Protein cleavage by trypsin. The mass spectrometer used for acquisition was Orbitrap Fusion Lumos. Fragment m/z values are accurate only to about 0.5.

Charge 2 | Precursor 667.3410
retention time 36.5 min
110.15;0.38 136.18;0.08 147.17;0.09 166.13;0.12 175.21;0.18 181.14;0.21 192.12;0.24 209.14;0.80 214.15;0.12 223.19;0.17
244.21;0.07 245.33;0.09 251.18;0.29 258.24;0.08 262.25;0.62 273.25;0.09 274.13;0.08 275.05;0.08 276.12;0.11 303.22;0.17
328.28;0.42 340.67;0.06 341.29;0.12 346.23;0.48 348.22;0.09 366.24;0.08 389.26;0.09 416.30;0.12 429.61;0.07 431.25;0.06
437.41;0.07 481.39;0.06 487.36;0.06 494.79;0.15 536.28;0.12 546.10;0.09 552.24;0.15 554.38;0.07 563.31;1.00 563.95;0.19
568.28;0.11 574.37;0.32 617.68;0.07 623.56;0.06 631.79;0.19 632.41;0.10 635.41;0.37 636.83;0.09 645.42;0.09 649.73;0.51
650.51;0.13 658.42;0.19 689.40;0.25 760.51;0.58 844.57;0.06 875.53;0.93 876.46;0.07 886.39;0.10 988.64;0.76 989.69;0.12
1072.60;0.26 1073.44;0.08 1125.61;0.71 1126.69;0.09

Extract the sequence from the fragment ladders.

In neutral form, the 2+ precursor at m/z 667.3410 has a mass of 1332.667 Da.

For the y series, read from the C-terminus and start from water plus a proton (19.018):
y1 175.21: +156.19 = R
y2 276.12: +100.91 = T
y3 389.26: +113.14 = L/I
y4 552.24: +162.98 = Y
y5 689.40: +137.16 = H
y6 760.51: +71.11 = A
y7 875.53: +115.02 = D
y8 988.64: +113.11 = L/I
y9 1125.61: +136.97 = H
Going from the last y ion to the whole peptide (MH+): 208.06 = a gap consistent with A + H

Beginning at a proton (1.007), read the b ions from the N-terminus:
b2 209.14: +208.13 = a gap consistent with A + H
b3 346.23: +137.09 = H
b5 574.37: +228.14 = a gap consistent with D + L/I, or E + V, or M + P, or N + N
b6 645.42: +71.05 = A

So far the sequence reads (208.13 Da)HLDAHYLTR, with masses in place of the unread parts. Read L as L or I.

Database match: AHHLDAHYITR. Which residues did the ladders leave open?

208.13 Da is AH, whose residues add up to 208.096.
The whole peptide comes to 1332.669 Da, against 1332.667 measured.

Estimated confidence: almost certain
Marked peaks: 110.15 (immonium H) | 136.18 (immonium Y) | 175.21 (y1) | 181.14 (a2) | 209.14 (b2) | 258.24 (y2-H2O) | 276.12 (y2) | 328.28 (b3-H2O) | 346.23 (b3) | 389.26 (y3) | 431.25 (a4) | 494.79 (y8 2+) | 552.24 (y4) | 554.38 (y9-H2O 2+) | 563.31 (y9 2+) | 574.37 (b5) | 645.42 (b6) | 658.42 (precursor-H2O 2+) | 689.40 (y5) | 760.51 (y6) | 875.53 (y7) | 876.46 (y7 13C) | 988.64 (y8) | 989.69 (y8 13C) | 1125.61 (y9) | 1126.69 (y9 13C)